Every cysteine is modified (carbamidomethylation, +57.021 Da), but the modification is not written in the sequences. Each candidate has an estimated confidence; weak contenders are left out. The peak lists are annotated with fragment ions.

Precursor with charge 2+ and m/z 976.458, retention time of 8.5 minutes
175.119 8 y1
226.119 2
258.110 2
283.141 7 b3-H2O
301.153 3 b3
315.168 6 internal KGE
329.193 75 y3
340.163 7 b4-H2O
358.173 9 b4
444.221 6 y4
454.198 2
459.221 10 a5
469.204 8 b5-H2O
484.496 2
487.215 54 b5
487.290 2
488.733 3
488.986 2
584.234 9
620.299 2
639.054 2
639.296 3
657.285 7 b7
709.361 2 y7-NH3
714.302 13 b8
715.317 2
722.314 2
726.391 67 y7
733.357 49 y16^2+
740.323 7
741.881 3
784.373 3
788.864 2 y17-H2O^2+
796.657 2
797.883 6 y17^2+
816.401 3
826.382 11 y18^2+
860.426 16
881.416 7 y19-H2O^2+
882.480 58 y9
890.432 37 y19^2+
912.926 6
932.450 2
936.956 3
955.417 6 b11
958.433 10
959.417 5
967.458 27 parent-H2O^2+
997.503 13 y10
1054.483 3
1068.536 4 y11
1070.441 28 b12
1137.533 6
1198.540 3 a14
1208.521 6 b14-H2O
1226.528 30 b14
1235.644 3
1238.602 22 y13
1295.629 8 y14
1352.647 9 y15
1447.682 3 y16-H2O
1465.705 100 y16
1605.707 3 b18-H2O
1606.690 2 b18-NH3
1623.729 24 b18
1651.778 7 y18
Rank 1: GDKGEP(+15.99)GGP(+15.99)GADGVPGKDGPR (prob. 75%); another sequence or form (prob. 25%)

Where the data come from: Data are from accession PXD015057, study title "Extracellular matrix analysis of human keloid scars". Biological source: Homo sapiens. The protease here was trypsin. Instrument used: Q Exactive.